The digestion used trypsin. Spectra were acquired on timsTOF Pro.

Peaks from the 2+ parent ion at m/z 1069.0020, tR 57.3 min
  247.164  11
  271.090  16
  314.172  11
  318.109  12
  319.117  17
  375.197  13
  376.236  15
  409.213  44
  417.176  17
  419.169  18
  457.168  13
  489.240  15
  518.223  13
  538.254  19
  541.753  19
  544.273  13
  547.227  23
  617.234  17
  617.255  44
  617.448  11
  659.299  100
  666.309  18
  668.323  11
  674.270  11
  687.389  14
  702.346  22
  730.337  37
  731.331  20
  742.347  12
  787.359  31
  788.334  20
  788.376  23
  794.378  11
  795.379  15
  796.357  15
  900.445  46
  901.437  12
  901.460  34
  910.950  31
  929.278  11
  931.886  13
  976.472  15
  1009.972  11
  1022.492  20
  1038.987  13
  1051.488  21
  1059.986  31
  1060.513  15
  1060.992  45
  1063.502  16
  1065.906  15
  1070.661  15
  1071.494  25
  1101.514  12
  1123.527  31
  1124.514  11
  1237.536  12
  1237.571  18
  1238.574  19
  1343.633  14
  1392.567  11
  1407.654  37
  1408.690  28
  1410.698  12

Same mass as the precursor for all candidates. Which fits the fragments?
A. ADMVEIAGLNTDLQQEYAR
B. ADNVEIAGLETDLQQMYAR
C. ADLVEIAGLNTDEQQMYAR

A, sequence ADMVEIAGLNTDLQQEYAR.

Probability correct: 99%
Matched peaks:
m/z 409.213: y3
m/z 538.254: y4
m/z 666.309: y5
m/z 794.378: y6
m/z 1022.492: y8
m/z 1123.527: y9
m/z 1237.571: y10
m/z 1407.654: y12
m/z 318.109: b3
m/z 417.176: b4
m/z 659.299: b6
m/z 730.337: b7
m/z 787.359: b8
m/z 900.445: b9
m/z 1343.633: b13
m/z 731.331: y13-NH3++
m/z 901.460: y16-H2O++
m/z 702.346: a7
m/z 1059.986: prec-H2O++
m/z 1238.574: y10 M+1